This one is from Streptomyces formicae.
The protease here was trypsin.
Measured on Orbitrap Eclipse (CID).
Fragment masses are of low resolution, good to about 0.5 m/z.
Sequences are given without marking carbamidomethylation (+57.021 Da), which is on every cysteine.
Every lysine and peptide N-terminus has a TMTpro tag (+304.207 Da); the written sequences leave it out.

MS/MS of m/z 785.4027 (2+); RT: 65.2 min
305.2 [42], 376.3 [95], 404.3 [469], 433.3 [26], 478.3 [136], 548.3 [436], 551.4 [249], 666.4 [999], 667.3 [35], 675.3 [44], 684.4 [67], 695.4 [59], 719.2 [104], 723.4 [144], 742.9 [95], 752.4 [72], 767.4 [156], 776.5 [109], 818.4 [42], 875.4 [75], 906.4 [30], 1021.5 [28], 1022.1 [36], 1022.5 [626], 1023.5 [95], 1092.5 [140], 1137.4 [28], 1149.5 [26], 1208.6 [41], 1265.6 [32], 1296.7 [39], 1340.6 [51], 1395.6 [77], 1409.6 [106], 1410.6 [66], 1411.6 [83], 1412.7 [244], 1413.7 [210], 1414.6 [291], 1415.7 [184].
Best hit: GADFGPGGEGFVR 99%
Elemental formula: C64[13C]7H105N17[15N]2O21; Matched intensity: 43%; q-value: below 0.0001; Source protein: cysteine-S-conjugate beta-lyase (KY5_7927c, A0A291QNB3); Neutral mass: 1568.791 Da; Residues the ladder does not order: P6-G7, G8-E9
Ion assignments:
- y3-NH3, 404.3
- b2, 433.3
- y4, 478.3
- b3, 548.3
- b4, 695.4
- b5, 752.4
- precursor-H2O++, 776.5
- y8, 818.4
- y9, 875.4
- b7, 906.4
- y10, 1022.5
- y10 isotope, 1023.5
- b9, 1092.5
- y11, 1137.4
- b10, 1149.5
- y12, 1208.6
- b11, 1296.7
- b12, 1395.6